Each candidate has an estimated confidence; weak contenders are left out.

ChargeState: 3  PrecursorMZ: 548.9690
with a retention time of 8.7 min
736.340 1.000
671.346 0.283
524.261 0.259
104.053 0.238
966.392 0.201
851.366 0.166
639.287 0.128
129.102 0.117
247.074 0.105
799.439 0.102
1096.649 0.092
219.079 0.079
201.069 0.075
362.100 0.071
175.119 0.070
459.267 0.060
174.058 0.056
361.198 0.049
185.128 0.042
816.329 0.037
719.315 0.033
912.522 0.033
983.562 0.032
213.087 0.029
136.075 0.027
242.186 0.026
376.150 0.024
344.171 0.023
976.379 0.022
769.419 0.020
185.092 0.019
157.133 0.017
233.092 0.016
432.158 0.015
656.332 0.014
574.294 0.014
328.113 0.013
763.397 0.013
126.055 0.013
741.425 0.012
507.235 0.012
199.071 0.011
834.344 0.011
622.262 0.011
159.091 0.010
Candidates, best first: {"VERPSSLLSLNTSNK": 0.60, "something unlisted": 0.40}
What each peak is: y1-H2O at 129.10, b6 at 656.33, a7 at 741.43, y7 at 763.40, b7 at 769.42

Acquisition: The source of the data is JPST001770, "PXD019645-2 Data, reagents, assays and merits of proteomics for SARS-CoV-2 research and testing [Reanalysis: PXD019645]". The protease here was trypsin. The peptides were measured on Orbitrap Fusion Lumos.